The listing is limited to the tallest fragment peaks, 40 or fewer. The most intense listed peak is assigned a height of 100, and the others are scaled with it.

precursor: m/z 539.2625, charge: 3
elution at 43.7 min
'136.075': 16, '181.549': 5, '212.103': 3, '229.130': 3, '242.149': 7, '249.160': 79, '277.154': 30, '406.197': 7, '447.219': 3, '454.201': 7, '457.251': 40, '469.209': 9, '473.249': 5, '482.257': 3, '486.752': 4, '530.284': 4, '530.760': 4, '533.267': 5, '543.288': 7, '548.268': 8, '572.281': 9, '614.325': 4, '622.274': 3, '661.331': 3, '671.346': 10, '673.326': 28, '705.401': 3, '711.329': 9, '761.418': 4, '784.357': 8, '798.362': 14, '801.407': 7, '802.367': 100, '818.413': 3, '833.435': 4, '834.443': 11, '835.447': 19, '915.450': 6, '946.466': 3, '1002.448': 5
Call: K[Carbamidomethyl]TGQAAGFSYTDANK
How sure: 35%
Other contenders: [Carbamidomethyl]-KTGQAAGFSYTDANK (30%)
Neutral mass: 1614.766 Da
Peak annotations for the first candidate:
ion	m/z
Imm-Y	136.075
y4	447.219
b5	543.288
y5	548.268
b6	614.325
b7	671.346
y6	711.329
y7	798.362
b8	818.413
y9	1002.448

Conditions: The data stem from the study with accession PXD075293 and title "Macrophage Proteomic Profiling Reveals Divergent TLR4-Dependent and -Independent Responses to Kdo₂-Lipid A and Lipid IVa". Organism: Mus musculus. Recorded for this sample: strain: immortalized bone-marrow-derived macrophages (iBMDM); material: cells; genotype: wild type; treatment: Pam3CSK4 priming then transfected Kdo2-lipid A (double stimulation); time: 6 h priming then 24 h transfection. The protease used was trypsin. How were the spectra acquired? On LTQ Orbitrap Elite, using HCD.